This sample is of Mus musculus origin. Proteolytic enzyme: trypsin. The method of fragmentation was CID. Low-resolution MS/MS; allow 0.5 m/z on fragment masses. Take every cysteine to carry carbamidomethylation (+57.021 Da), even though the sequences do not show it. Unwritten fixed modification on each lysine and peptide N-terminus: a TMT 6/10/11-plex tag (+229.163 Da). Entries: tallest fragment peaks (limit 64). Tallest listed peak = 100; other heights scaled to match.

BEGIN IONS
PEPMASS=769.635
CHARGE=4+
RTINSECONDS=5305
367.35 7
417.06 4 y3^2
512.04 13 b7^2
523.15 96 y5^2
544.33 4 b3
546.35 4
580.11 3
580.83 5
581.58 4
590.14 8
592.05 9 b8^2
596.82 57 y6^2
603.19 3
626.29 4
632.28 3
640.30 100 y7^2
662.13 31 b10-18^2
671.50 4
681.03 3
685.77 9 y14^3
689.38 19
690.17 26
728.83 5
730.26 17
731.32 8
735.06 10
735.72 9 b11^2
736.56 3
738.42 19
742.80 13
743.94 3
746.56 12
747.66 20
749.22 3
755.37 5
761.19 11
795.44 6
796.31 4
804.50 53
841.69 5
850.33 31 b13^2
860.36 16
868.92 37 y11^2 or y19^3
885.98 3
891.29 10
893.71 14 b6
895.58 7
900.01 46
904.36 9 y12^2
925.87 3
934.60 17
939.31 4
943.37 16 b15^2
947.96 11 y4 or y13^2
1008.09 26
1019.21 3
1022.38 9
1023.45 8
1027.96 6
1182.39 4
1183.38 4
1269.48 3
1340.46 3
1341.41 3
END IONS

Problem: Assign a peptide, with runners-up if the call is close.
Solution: DQAGEYECSAENDVSFPDVKK
Certainty: 0.99
Could also be: -

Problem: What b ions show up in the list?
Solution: b3, b6, b7, b8, b11, b13 and b15.

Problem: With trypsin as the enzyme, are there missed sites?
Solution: Number missed: 1, directly after K20.

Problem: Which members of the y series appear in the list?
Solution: y3, y5, y6, y7, y12 and y14.